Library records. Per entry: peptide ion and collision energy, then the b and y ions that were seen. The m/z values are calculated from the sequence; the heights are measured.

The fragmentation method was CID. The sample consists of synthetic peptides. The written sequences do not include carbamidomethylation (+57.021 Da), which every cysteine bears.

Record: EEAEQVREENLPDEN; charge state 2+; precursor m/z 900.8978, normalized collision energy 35
1) 259.092 (Intensität 1) (b2+)
2) 262.103 (Intensität 1) (y2+)
3) 330.130 (Intensität 1) (b3+)
4) 377.130 (Intensität 1) (y3+)
5) 459.172 (Intensität 1) (b4+)
6) 474.183 (Intensität 56) (y4+)
7) 486.225 (Intensität 1) (b8++)
8) 550.746 (Intensität 1) (b9++)
9) 558.252 (Intensität 1) (y9++)
10) 587.231 (Intensität 9) (b5+)
11) 587.267 (Intensität 9) (y5+)
12) 607.768 (Intensität 1) (b10++)
13) 607.786 (Intensität 1) (y10++)
14) 664.310 (Intensität 2) (b11++)
15) 686.299 (Intensität 3) (b6+)
16) 701.310 (Intensität 3) (y6+)
17) 712.836 (Intensität 1) (b12++)
18) 736.337 (Intensität 1) (y12++)
19) 770.350 (Intensität 2) (b13++)
20) 771.855 (Intensität 1) (y13++)
21) 830.353 (Intensität 1) (y7+)
22) 834.871 (Intensität 12) (b14++)
23) 836.376 (Intensität 1) (y14++)
24) 842.400 (Intensität 4) (b7+)
25) 959.395 (Intensität 2) (y8+)
26) 971.443 (Intensität 3) (b8+)
27) 1100.485 (Intensität 8) (b9+)
28) 1115.496 (Intensität 9) (y9+)
29) 1214.528 (Intensität 14) (b10+)
30) 1214.565 (Intensität 14) (y10+)
31) 1327.612 (Intensität 100) (b11+)
32) 1342.623 (Intensität 2) (y11+)
33) 1424.665 (Intensität 1) (b12+)
34) 1471.666 (Intensität 1) (y12+)
35) 1539.692 (Intensität 1) (b13+)
36) 1542.703 (Intensität 1) (y13+)
37) 1668.735 (Intensität 1) (b14+)

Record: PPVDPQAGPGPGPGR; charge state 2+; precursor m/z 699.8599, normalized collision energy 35
1) 195.113 (Intensität 1) (b2+)
2) 232.140 (Intensität 1) (y2+)
3) 294.181 (Intensität 3) (b3+)
4) 319.174 (Intensität 1) (y7++)
5) 329.193 (Intensität 1) (y3+)
6) 347.685 (Intensität 1) (y8++)
7) 383.204 (Intensität 1) (y9++)
8) 386.215 (Intensität 1) (y4+)
9) 409.208 (Intensität 60) (b4+)
10) 447.233 (Intensität 1) (y10++)
11) 483.267 (Intensität 3) (y5+)
12) 495.759 (Intensität 6) (y11++)
13) 506.261 (Intensität 1) (b5+)
14) 540.289 (Intensität 1) (y6+)
15) 553.273 (Intensität 2) (y12++)
16) 602.807 (Intensität 1) (y13++)
17) 634.320 (Intensität 1) (b6+)
18) 637.342 (Intensität 7) (y7+)
19) 651.333 (Intensität 18) (y14++)
20) 694.363 (Intensität 7) (y8+)
21) 705.357 (Intensität 1) (b7+)
22) 762.378 (Intensität 3) (b8+)
23) 765.400 (Intensität 6) (y9+)
24) 859.431 (Intensität 1) (b9+)
25) 893.459 (Intensität 1) (y10+)
26) 916.452 (Intensität 1) (b10+)
27) 990.512 (Intensität 100) (y11+)
28) 1013.505 (Intensität 1) (b11+)
29) 1070.526 (Intensität 1) (b12+)
30) 1105.538 (Intensität 8) (y12+)
31) 1167.579 (Intensität 1) (b13+)
32) 1204.607 (Intensität 3) (y13+)
33) 1224.601 (Intensität 1) (b14+)
34) 1301.660 (Intensität 2) (y14+)

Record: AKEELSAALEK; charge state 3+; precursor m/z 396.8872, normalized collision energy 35
1) 147.113 (Intensität 5) (y1+)
2) 195.123 (Intensität 4) (y3++)
3) 200.139 (Intensität 7) (b2+)
4) 229.616 (Intensität 3) (b4++)
5) 230.642 (Intensität 16) (y4++)
6) 266.160 (Intensität 31) (y5++)
7) 276.155 (Intensität 10) (y2+)
8) 286.158 (Intensität 49) (b5++)
9) 309.676 (Intensität 75) (y6++)
10) 329.182 (Intensität 2) (b3+)
11) 329.674 (Intensität 48) (b6++)
12) 365.193 (Intensität 29) (b7++)
13) 366.219 (Intensität 8) (y7++)
14) 389.239 (Intensität 61) (y3+)
15) 457.253 (Intensität 5) (b9++)
16) 458.225 (Intensität 26) (b4+)
17) 460.277 (Intensität 100) (y4+)
18) 495.261 (Intensität 4) (y9++)
19) 521.774 (Intensität 7) (b10++)
20) 531.314 (Intensität 74) (y5+)
21) 559.309 (Intensität 4) (y10++)
22) 571.309 (Intensität 40) (b5+)
23) 618.346 (Intensität 70) (y6+)
24) 658.341 (Intensität 19) (b6+)
25) 729.378 (Intensität 11) (b7+)
26) 731.430 (Intensität 1) (y7+)
27) 800.415 (Intensität 3) (b8+)
28) 860.472 (Intensität 1) (y8+)
29) 913.499 (Intensität 1) (b9+)

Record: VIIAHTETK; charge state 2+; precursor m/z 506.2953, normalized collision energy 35
1) 147.113 (Intensität 1) (y1+)
2) 213.160 (Intensität 5) (b2+)
3) 248.160 (Intensität 5) (y2+)
4) 267.674 (Intensität 1) (b5++)
5) 308.158 (Intensität 3) (y5++)
6) 318.197 (Intensität 1) (b6++)
7) 326.244 (Intensität 4) (b3+)
8) 343.677 (Intensität 4) (y6++)
9) 382.719 (Intensität 2) (b7++)
10) 397.281 (Intensität 7) (b4+)
11) 400.219 (Intensität 13) (y7++)
12) 433.243 (Intensität 2) (b8++)
13) 456.761 (Intensität 7) (y8++)
14) 478.251 (Intensität 100) (y4+)
15) 534.340 (Intensität 2) (b5+)
16) 615.310 (Intensität 3) (y5+)
17) 686.347 (Intensität 8) (y6+)
18) 764.430 (Intensität 6) (b7+)
19) 799.431 (Intensität 19) (y7+)
20) 865.478 (Intensität 7) (b8+)

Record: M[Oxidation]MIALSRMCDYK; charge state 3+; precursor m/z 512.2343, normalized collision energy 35
1) 147.113 (Intensität 1) (y1+)
2) 213.105 (Intensität 20) (y3++)
3) 279.083 (Intensität 21) (b2+)
4) 293.121 (Intensität 3) (y4++)
5) 310.176 (Intensität 92) (y2+)
6) 358.641 (Intensität 5) (y5++)
7) 392.167 (Intensität 34) (b3+)
8) 410.214 (Intensität 3) (b7++)
9) 425.203 (Intensität 4) (y3+)
10) 463.204 (Intensität 12) (b4+)
11) 475.735 (Intensität 15) (b8++)
12) 480.207 (Intensität 35) (y7++)
13) 536.749 (Intensität 13) (y8++)
14) 555.750 (Intensität 2) (b9++)
15) 572.268 (Intensität 78) (y9++)
16) 576.288 (Intensität 6) (b5+)
17) 585.234 (Intensität 5) (y4+)
18) 613.263 (Intensität 46) (b10++)
19) 628.810 (Intensität 100) (y10++)
20) 663.320 (Intensität 7) (b6+)
21) 694.330 (Intensität 19) (y11++)
22) 694.795 (Intensität 19) (b11++)
23) 716.274 (Intensität 5) (y5+)
24) 819.422 (Intensität 2) (b7+)
25) 872.375 (Intensität 1) (y6+)
26) 950.462 (Intensität 4) (b8+)
27) 959.407 (Intensität 1) (y7+)
28) 1072.491 (Intensität 1) (y8+)
29) 1225.520 (Intensität 1) (b10+)

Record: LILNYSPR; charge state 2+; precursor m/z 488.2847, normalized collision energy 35
1) 175.119 (Intensität 1) (y1+)
2) 227.175 (Intensität 30) (b2+)
3) 272.172 (Intensität 6) (y2+)
4) 340.259 (Intensität 8) (b3+)
5) 359.204 (Intensität 20) (y3+)
6) 375.201 (Intensität 17) (y6++)
7) 431.743 (Intensität 2) (y7++)
8) 454.302 (Intensität 7) (b4+)
9) 522.267 (Intensität 16) (y4+)
10) 617.366 (Intensität 8) (b5+)
11) 636.310 (Intensität 30) (y5+)
12) 704.398 (Intensität 2) (b6+)
13) 749.394 (Intensität 100) (y6+)
14) 801.451 (Intensität 1) (b7+)
15) 862.478 (Intensität 2) (y7+)

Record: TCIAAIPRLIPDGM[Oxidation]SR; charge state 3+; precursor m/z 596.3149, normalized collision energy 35
1) 175.119 (Intensität 1) (y1+)
2) 205.097 (Intensität 1) (y3++)
3) 233.608 (Intensität 1) (y4++)
4) 262.086 (Intensität 15) (b2+)
5) 262.151 (Intensität 15) (y2+)
6) 291.121 (Intensität 1) (y5++)
7) 339.647 (Intensität 10) (y6++)
8) 375.170 (Intensität 7) (b3+)
9) 396.189 (Intensität 1) (y7++)
10) 409.186 (Intensität 1) (y3+)
11) 442.245 (Intensität 2) (b8++)
12) 446.207 (Intensität 5) (b4+)
13) 452.731 (Intensität 2) (y8++)
14) 466.208 (Intensität 5) (y4+)
15) 498.787 (Intensität 11) (b9++)
16) 517.244 (Intensität 6) (b5+)
17) 530.782 (Intensität 4) (y9++)
18) 555.329 (Intensität 21) (b10++)
19) 579.308 (Intensität 22) (y10++)
20) 581.235 (Intensität 5) (y5+)
21) 630.328 (Intensität 4) (b6+)
22) 635.850 (Intensität 11) (y11++)
23) 661.368 (Intensität 2) (b12++)
24) 671.369 (Intensität 32) (y12++)
25) 678.288 (Intensität 29) (y6+)
26) 689.879 (Intensität 1) (b13++)
27) 706.888 (Intensität 70) (y13++)
28) 727.381 (Intensität 1) (b7+)
29) 763.397 (Intensität 100) (b14++)
30) 763.430 (Intensität 100) (y14++)
31) 791.372 (Intensität 2) (y7+)
32) 806.913 (Intensität 2) (b15++)
33) 843.445 (Intensität 2) (y15++)
34) 883.482 (Intensität 1) (b8+)
35) 904.456 (Intensität 1) (y8+)
36) 996.566 (Intensität 3) (b9+)
37) 1060.557 (Intensität 2) (y9+)
38) 1109.650 (Intensität 4) (b10+)
39) 1270.694 (Intensität 1) (y11+)